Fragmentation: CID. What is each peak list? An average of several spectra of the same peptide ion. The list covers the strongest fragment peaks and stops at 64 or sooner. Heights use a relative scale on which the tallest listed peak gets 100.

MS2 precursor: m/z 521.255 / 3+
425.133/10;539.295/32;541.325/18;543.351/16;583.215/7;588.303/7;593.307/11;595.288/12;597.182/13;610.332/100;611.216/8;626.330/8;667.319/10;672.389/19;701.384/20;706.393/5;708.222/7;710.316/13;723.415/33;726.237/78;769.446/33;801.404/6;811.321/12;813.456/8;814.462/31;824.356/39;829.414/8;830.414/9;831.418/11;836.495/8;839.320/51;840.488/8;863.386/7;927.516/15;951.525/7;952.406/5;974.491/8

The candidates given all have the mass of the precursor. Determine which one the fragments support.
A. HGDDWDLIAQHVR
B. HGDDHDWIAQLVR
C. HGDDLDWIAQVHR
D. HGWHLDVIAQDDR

Option: A; peptide: HGDDWDLIAQHVR. Tally of matched b and y ions: 10 for A, 1 for B, 6 for C and 0 for D.

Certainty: almost certain, 99%
Fragment matches: 425.133 -> b4+ | 539.295 -> y4+ | 583.215 -> a5+ | 593.307 -> y5-NH3+ | 610.332 -> y5+ | 611.216 -> b5+ | 706.393 -> y6-NH3+ | 708.222 -> b6-H2O+ | 723.415 -> y6+ | 726.237 -> b6+ | 811.321 -> a7+ | 836.495 -> y7+ | 839.320 -> b7+ | 951.525 -> y8+ | 952.406 -> b8+